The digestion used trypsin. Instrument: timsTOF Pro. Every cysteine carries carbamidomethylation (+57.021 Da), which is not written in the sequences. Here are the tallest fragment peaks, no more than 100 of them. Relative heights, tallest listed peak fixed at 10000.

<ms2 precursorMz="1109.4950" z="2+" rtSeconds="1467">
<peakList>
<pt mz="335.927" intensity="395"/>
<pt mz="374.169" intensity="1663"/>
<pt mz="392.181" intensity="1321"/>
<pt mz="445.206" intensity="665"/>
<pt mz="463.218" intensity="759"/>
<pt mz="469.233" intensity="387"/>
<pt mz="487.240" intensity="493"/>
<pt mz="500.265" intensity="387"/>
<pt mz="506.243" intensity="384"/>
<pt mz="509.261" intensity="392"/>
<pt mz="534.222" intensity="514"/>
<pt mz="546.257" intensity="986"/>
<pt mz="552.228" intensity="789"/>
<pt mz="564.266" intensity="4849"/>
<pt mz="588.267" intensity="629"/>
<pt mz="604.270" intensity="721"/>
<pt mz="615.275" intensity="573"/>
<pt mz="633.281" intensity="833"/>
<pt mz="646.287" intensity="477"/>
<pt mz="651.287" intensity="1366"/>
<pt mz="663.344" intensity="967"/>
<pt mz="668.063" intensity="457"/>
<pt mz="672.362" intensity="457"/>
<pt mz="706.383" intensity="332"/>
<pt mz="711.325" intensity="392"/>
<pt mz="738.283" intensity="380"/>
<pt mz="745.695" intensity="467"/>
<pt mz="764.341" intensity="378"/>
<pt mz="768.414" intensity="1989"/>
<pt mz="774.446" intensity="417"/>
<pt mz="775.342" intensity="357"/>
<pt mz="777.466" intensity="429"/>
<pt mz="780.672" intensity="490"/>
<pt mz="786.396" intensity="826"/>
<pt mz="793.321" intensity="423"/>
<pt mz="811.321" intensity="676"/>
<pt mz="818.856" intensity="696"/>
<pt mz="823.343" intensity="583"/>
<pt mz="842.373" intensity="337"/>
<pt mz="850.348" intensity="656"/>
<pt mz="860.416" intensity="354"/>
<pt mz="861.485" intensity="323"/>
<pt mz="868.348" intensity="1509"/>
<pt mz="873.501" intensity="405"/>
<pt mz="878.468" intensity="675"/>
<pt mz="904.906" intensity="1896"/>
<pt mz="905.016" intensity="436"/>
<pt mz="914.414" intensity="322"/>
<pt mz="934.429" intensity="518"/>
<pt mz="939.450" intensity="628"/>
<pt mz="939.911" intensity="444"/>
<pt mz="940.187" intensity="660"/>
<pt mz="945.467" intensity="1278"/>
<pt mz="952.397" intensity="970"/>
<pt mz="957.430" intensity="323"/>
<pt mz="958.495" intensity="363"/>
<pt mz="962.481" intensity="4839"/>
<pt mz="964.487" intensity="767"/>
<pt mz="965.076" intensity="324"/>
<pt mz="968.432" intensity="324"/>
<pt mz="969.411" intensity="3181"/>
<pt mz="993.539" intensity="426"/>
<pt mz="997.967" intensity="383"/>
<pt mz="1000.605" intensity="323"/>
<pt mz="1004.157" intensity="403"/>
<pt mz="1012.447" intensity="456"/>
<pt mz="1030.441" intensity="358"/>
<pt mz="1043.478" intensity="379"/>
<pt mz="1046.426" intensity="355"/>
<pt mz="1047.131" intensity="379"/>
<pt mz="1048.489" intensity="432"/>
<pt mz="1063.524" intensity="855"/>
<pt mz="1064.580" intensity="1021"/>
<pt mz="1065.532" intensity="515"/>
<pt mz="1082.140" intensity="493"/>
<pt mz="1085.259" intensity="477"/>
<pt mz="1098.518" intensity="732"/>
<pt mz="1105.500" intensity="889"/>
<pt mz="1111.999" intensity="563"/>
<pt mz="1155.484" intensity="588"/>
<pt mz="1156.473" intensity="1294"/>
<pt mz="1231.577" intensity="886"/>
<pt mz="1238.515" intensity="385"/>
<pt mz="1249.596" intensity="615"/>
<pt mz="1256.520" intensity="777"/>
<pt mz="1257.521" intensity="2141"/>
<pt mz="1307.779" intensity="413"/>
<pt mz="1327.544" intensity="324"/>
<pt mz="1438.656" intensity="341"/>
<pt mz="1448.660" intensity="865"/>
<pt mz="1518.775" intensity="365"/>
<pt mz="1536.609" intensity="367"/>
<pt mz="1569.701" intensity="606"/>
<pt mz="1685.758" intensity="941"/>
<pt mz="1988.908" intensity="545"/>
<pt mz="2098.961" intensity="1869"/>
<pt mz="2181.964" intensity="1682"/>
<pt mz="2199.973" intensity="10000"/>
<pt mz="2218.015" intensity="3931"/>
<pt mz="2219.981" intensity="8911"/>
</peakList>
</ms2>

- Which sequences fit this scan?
  #1 TYTDAVCGTGETPTTVTASQGT (confidence 99%)

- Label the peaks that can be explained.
  - y4-H2O, 374.17
- y4, 392.18
- y5-H2O, 445.21
- y5, 463.22
- b5-H2O, 534.22
- y6-H2O, 546.26
- b5, 552.23
- y6, 564.27
- b6-H2O, 633.28
- b6, 651.29
- y7, 663.34
- b7-H2O, 793.32
- b7, 811.32
- b8-H2O, 850.35
- b8, 868.35
- y10-NH3, 945.47
- y10, 962.48
- b9, 969.41
- y11, 1063.52
- b11, 1155.48
- y13-H2O, 1231.58
- b12-H2O, 1238.52
- y13, 1249.60
- b12, 1256.52
- b21, 2098.96